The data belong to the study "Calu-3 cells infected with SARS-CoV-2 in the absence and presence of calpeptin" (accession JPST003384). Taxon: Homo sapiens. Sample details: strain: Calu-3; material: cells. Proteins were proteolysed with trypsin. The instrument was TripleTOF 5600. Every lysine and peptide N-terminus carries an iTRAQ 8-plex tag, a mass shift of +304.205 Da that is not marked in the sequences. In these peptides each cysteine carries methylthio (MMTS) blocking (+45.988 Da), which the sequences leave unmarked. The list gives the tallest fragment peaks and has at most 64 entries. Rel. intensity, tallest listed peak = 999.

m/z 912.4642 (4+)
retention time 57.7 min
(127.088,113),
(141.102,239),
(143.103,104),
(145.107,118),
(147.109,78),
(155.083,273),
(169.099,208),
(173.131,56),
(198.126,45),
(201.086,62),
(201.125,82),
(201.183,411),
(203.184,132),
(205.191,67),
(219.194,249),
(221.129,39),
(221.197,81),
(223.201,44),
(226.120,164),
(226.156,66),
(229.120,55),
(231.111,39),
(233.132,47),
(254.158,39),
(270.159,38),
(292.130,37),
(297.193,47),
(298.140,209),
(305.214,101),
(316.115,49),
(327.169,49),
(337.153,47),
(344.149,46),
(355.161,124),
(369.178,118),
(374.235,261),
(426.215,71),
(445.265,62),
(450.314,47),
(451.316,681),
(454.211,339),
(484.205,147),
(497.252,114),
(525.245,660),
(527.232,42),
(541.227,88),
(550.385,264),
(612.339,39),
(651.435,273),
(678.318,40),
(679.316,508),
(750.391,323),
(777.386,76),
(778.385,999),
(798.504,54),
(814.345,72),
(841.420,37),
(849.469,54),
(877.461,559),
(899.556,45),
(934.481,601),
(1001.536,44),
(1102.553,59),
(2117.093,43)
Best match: CAPGVVGPAEADIDFDIIRNDNDTFTVK
Confidence: 0.99
Mods: only the fixed ones
Chemical formula: C145[13C]14H252N40[15N]2O51S2
Precursor mass error: +0.2 ppm
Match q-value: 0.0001
Organism: Homo sapiens
Precursor neutral mass: 3645.828 Da
Order not shown by the fragments: P3-G4, P8-A9, E10-I13, F15-D23
Peaks accounted for:
- b5, 778.39
- y1, 451.32
- b2, 525.25
- b7, 934.48
- b6, 877.46
- b4, 679.32
- b1, 454.21
- a5, 750.39
- internal-PG, 155.08
- y3, 651.44
- y2, 550.39
- internal-AP-CO, 141.10
- internal-PAE, 298.14
- internal-AP, 169.10
- internal-APG, 226.12
- internal-PAEAD, 484.21
- internal-GPAE, 355.16
- internal-PAEA, 369.18
- a2, 497.25
- internal-PG-CO, 127.09
- intact tag, 305.21
- internal-TV, 201.13
- a1, 426.22
- internal-AE, 201.09
- b9, 1102.55
- internal-DI, 229.12
- a6, 849.47
- y4, 798.50
- internal-EAD, 316.12
- y5, 899.56
- y14++, 1001.54
- y15, 2117.09